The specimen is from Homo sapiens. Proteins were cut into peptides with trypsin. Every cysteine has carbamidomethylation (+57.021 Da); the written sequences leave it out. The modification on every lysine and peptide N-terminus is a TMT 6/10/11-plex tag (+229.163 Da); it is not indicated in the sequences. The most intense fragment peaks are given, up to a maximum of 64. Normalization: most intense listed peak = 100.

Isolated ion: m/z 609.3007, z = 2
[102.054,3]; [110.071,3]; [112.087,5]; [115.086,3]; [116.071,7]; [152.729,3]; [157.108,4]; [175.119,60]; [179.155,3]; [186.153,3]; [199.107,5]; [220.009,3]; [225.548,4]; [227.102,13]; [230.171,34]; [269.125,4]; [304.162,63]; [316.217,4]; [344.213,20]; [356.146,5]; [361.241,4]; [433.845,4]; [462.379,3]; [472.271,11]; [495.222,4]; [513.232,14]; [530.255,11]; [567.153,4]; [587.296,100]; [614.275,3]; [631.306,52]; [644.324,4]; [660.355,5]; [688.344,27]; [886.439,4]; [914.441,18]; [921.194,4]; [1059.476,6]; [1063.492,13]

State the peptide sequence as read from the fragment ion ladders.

The precursor ion at m/z 609.3007 carries charge 2+, so its neutral mass is 1216.587 Da.

y series (read from the C-terminus; start 19.018, water plus a proton):
y1 175.119: +156.101 = R
y2 304.162: +129.043 = E
y4 530.255: +226.093 = a gap that fits E + P (order open)
y5 631.306: +101.051 = T
Gap between the last y ion and the whole peptide (MH+): 586.29 = residues left unassigned

b-ion series, N-terminus onward, starting at 1.007 (a proton):
b1 344.213: +343.206 = N with the terminal +229.16
b2 472.271: +128.058 = Q
b3 587.296: +115.025 = D
b4 688.344: +101.048 = T
b6 914.441: +226.097 = a gap that fits E + P (order open)
Final b -> MH+ less water: 285.14 = a gap that fits E + R, or V + W (order open)

Sequence with mass gaps: NQDT{226.097}ER.

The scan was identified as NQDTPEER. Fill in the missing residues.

The gap of 226.097 is PE, calculated 226.095.
Calculated mass 1216.589 Da; observed 1216.587 Da.

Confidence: 0.99
Peak annotations:
102.054 → imm. E
112.087 → imm. R-17
157.108 → y1-18
175.119 → y1
199.107 → int TP
227.102 → int PE
230.171 → tag ion
304.162 → y2
316.217 → a1
344.213 → b1
356.146 → int PEE
472.271 → b2
513.232 → y4-17
530.255 → y4
587.296 → b3
614.275 → y5-17
631.306 → y5
660.355 → a4
688.344 → b4
914.441 → b6